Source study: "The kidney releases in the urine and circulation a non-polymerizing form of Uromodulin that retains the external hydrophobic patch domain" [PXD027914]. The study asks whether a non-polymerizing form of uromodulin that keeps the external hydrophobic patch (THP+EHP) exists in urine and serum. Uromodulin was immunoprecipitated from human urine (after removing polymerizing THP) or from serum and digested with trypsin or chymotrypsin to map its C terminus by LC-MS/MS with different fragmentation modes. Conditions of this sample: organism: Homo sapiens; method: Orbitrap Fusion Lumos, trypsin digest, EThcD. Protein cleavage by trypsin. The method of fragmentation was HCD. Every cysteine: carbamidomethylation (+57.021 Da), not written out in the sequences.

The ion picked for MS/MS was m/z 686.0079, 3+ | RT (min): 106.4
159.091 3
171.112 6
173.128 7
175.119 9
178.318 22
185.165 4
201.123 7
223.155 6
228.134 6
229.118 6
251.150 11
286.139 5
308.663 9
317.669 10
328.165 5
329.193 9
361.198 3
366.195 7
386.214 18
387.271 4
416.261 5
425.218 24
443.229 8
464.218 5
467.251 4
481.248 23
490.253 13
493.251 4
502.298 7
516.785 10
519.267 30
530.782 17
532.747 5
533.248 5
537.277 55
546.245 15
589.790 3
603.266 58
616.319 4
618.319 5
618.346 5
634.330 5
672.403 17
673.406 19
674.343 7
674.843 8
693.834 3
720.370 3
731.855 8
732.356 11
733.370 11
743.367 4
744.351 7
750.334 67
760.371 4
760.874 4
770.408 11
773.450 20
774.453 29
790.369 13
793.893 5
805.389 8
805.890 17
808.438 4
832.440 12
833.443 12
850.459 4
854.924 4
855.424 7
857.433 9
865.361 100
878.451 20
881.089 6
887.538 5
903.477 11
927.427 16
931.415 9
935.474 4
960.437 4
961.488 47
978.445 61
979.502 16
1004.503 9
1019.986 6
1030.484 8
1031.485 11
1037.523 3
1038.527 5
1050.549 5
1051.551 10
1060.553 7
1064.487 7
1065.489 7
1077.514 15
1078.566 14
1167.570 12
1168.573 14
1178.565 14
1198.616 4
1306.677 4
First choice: HIQGTPPFTVLDFGCGPGR [75%] / HLQGTPPFTVLDFGCGPGR [25%]
The I/L forms fit the peaks equally well.
Explained peaks for the leading candidate: 175.119: y1, 329.193: y3, 386.214: y4, 546.245: y5, 603.266: y6, 750.334: y7, 865.361: y8, 978.445: y9, 1077.514: y10, 1178.565: y11, 589.790: y11²⁺, 760.371: y14²⁺, 251.150: b2, 537.277: b5, 634.330: b6, 317.669: b6²⁺, 366.195: b7²⁺, 878.451: b8, 979.502: b9, 490.253: b9²⁺, 1078.566: b10, 1306.677: b12, 960.437: y9-H2O, 361.198: b3-H2O, 519.267: b5-H2O, 616.319: b6-H2O, 308.663: b6-H2O²⁺, 961.488: b9-H2O, 481.248: b9-H2O²⁺, 1060.553: b10-H2O, 530.782: b10-H2O²⁺, 223.155: a2, 850.459: a8, 173.128: internal-TV-CO, 201.123: internal-TV, 229.118: internal-LD, 443.229: internal-TPPF, 760.874: y14²⁺+i
Further peaks fit a co-eluting peptide: VQVEHTITEEITGIDIVR (3+), giving 228.134: b2, 387.271: y3, 502.298: y4, 672.403: y6, 773.450: y7, 1037.523: b9